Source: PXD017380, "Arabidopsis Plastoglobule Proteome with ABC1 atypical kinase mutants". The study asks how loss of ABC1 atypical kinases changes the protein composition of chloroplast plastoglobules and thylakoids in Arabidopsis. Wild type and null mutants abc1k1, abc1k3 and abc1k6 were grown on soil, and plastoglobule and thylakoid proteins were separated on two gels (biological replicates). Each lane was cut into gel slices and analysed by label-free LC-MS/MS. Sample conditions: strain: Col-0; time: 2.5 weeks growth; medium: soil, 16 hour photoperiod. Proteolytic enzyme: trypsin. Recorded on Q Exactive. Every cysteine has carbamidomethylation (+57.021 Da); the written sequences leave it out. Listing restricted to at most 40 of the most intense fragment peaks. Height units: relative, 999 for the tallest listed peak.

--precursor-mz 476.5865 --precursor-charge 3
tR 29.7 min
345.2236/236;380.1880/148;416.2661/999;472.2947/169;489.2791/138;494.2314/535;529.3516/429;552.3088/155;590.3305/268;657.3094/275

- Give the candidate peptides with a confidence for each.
  1) HELNYNQIALGR (0.99)

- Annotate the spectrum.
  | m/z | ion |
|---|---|
| 345.2236 | y3 |
| 380.1880 | b3 |
| 416.2661 | y4 |
| 494.2314 | b4 |
| 529.3516 | y5 |
| 657.3094 | b5 |

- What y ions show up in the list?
  y3, y4 and y5.